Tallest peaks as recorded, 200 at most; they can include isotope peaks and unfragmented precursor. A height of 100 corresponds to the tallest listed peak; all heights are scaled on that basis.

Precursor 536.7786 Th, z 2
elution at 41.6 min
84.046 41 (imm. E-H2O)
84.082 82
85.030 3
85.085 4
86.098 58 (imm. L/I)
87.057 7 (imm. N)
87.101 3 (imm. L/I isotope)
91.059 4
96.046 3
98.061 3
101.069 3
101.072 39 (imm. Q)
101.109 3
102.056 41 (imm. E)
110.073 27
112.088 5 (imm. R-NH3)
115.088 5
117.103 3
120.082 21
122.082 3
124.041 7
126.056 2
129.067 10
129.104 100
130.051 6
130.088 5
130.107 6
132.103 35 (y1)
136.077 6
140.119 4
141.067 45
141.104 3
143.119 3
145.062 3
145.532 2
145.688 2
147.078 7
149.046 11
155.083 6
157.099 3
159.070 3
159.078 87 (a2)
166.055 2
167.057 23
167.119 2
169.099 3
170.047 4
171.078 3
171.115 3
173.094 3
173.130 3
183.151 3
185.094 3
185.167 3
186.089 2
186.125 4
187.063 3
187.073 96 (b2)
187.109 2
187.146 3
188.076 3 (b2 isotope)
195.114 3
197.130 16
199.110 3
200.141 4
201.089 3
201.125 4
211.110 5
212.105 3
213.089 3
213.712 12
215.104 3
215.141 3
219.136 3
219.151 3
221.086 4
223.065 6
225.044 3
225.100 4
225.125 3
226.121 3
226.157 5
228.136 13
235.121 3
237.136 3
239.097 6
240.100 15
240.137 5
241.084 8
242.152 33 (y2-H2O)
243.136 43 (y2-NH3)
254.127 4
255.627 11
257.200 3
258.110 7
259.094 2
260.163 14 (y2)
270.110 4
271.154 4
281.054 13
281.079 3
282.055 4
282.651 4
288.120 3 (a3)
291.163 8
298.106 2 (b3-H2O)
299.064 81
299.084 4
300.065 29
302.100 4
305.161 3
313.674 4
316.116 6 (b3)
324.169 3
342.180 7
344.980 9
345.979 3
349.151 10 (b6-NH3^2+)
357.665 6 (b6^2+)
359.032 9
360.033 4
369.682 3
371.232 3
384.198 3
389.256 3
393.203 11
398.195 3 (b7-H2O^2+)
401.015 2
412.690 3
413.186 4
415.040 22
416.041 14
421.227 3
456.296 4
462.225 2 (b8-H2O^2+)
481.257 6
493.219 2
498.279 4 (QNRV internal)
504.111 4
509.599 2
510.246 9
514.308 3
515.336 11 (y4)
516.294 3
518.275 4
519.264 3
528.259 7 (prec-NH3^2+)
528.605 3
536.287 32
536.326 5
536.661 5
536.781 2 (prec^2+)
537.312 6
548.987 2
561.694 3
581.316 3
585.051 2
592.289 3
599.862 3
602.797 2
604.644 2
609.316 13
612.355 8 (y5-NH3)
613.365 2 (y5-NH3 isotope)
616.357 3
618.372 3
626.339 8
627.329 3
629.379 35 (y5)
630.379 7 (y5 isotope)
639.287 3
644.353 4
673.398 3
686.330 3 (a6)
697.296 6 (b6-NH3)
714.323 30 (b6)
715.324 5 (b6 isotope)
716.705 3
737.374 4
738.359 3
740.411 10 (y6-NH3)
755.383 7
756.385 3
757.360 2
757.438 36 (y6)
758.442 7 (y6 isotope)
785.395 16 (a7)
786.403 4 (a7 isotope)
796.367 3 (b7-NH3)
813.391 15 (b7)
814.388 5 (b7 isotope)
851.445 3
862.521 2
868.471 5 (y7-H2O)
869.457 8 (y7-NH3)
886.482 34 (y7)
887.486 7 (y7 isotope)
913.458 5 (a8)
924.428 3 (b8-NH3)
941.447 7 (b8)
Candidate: GEEQNRVQL (99%)
Mods: none
Elemental formula: C43H73N15O17
Theoretical neutral mass: 1071.5309 Da
Matched intensity: 43%
Bond coverage: 7 of 8
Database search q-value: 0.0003
Protein match: HEAT repeat-containing protein 5B (HEATR5B, Q9P2D3)
Residues: 1966-1974
Observed mass: 1071.543 Da

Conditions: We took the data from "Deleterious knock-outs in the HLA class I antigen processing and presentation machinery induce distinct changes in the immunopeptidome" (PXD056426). Organism(s): Homo sapiens. Sample conditions: strain: HAP1; material: cultured cells; extract: HLA class I immunopeptides (W6/32 immunoprecipitation). Take into account that no protease digestion was applied to these peptides. Mass spectrometer Q Exactive HF, fragmentation HCD.